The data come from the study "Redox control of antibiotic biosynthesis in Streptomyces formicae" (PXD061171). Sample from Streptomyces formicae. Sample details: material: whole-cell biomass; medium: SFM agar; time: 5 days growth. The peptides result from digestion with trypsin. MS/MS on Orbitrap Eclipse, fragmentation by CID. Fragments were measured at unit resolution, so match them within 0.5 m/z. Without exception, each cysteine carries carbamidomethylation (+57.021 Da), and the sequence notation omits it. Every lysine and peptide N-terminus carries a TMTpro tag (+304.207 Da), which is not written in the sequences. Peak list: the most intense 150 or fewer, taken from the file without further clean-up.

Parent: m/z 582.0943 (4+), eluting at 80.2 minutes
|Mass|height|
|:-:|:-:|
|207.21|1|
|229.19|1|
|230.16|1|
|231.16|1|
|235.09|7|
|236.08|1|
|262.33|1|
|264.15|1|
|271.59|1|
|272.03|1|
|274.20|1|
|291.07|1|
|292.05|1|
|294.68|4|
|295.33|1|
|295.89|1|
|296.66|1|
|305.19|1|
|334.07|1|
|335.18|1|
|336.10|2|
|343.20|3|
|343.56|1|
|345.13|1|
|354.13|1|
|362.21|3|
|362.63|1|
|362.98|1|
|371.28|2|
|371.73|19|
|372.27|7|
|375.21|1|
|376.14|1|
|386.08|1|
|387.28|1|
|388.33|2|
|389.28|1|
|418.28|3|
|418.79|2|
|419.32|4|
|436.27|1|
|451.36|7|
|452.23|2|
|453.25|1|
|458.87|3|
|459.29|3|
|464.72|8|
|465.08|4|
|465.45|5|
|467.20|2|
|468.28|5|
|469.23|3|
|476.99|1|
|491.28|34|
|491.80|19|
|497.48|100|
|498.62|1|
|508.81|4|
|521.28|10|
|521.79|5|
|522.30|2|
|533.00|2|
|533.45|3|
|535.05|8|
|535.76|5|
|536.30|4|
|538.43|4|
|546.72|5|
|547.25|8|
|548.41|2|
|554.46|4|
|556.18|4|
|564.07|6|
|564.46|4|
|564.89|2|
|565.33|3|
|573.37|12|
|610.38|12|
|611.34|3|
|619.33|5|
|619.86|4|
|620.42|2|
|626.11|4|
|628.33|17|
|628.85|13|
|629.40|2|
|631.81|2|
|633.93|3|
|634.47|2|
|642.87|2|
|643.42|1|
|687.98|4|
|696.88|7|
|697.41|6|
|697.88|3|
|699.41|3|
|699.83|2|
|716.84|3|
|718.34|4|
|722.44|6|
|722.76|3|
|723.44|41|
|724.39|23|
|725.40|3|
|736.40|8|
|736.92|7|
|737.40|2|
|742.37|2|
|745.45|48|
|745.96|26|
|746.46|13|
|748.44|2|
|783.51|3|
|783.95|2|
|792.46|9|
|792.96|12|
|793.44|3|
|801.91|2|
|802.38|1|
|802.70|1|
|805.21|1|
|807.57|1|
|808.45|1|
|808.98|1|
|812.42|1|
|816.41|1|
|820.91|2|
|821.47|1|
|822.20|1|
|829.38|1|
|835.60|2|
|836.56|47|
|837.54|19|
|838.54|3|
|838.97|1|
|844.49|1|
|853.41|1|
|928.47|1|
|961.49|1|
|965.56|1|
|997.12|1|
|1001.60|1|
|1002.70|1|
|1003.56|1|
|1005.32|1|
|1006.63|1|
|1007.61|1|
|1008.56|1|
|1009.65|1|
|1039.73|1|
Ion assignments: y4++ (371.73), y1 (451.36), y1 isotope (452.23), y11+++ (497.48), y7++ (521.28), b3 (610.38), b3 isotope (611.34), y9++ (628.33), b4 (723.44), b4 isotope (724.39), y11++ (745.45), b12++ (792.46), b5 (836.56), b5 isotope (837.54)
Top candidate: ASFLLPHTLLGEGPHK (confidence 0.99)
Modified residues: only the fixed ones
Share of listed intensity explained: 46%
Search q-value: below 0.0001
Protein's organism: Streptomyces formicae
Measured neutral mass: 2324.348 Da
Order not fixed by the main ion series: A1-F3, P6-H7, T8-L9, L10-E12, G13-H15